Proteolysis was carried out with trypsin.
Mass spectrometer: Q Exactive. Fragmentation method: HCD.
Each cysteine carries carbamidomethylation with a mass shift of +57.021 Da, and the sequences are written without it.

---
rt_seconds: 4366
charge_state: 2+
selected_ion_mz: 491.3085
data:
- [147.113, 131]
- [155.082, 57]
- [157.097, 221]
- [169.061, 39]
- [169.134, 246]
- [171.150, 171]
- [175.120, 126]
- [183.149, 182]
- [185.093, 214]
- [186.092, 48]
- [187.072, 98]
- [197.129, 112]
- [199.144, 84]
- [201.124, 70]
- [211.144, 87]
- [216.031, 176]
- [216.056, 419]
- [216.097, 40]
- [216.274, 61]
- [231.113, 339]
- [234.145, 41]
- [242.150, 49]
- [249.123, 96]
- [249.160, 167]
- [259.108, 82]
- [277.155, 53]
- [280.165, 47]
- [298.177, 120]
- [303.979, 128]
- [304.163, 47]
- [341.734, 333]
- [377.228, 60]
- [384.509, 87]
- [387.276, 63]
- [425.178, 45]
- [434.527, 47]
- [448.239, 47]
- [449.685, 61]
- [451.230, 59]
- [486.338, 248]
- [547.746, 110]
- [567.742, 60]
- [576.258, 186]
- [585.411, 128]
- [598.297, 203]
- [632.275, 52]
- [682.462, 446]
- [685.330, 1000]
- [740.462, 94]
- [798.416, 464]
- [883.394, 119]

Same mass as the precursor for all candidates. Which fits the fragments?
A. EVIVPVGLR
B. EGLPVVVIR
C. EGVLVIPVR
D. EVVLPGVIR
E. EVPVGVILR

Chosen: B (EGLPVVVIR). Per candidate, the matched b and y ions number 1 for A, 7 for B, 2 for C, 2 for D and 1 for E.

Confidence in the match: very strong, 99%
Matched peaks: [(682.46, "y6"), (341.73, "y6(2+)"), (486.34, "y4"), (585.41, "y5"), (175.12, "y1"), (187.07, "b2"), (387.28, "y3"), (169.06, "b2-H2O")]
Likely also present: SPISFFER, charge 2, m/z 491.75; its peaks: b2 185.09, b3 298.18, y2 304.16, y3 451.23, y4 598.30, y5 685.33, y6 798.42